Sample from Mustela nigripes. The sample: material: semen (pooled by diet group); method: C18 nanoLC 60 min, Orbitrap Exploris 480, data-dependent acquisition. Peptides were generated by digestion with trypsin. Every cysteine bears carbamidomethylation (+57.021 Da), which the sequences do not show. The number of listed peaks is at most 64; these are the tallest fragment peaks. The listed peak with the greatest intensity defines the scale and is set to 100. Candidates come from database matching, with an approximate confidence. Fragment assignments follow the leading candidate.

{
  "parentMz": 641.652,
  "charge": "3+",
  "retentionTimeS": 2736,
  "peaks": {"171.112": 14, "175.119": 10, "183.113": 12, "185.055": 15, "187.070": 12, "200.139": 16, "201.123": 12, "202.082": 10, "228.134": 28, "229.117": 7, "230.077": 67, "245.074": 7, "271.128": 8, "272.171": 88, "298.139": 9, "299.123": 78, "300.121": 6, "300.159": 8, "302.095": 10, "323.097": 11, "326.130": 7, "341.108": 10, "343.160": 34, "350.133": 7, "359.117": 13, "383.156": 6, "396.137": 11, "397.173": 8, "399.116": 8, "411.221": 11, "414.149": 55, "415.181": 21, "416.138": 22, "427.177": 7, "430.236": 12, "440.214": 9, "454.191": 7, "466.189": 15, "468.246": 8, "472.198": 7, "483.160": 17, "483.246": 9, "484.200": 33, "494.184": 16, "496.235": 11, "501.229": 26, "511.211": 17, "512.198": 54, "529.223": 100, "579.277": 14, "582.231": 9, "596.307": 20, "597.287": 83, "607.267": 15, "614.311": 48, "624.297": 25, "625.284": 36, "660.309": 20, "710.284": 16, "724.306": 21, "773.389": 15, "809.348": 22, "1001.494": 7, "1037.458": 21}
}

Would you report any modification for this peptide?
No, none.

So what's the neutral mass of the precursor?
M = (m/z − 1.00728) × 3 = 1921.934 Da.

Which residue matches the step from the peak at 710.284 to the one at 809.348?
The observed gap, 99.064, agrees with the residue mass of valine (V), 99.068.

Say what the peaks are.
{"175.119": "y1", "272.171": "y2", "660.309": "y5", "773.389": "y6", "1001.494": "y8", "582.231": "b4", "710.284": "b5", "809.348": "b6", "1037.458": "b8"}

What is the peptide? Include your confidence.
HEWEQVIDILWSDPR
How sure: 99%